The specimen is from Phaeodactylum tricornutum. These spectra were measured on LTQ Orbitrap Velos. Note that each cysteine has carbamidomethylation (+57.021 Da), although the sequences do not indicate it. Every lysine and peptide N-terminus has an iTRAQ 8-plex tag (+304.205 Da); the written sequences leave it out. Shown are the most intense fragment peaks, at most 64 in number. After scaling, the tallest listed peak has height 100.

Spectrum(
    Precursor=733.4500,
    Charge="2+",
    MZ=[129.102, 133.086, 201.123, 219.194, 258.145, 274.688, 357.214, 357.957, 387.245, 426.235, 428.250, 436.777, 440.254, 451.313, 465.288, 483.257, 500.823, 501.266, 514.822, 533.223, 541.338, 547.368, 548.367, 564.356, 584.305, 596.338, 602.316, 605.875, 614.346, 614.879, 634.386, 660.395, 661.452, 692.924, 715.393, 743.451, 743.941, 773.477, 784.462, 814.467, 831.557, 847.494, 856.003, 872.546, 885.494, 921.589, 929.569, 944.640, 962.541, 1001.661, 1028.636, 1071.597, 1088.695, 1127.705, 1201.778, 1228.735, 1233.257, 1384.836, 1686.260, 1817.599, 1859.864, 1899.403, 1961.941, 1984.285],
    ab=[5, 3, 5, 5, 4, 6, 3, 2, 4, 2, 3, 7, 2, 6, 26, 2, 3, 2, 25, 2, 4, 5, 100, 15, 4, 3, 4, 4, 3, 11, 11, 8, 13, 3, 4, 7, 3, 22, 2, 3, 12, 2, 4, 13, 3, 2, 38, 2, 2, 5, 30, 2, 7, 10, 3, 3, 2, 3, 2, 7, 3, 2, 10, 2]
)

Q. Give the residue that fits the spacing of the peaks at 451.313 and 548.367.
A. Difference 97.054, in line with proline (P) (residue mass 97.053).

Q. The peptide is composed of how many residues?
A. Peptide length = 8 residues.

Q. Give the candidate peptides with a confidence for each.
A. ACVVLAPK
P(correct): 99%
Lower-ranked matches: none close

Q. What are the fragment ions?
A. y1 (451.31); y2 (548.37); y5 (831.56); b5 (847.49)

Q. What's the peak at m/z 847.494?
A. m/z 847.494 is labelled b5, which refers to the first 5 residues (ACVVL), charge 1+.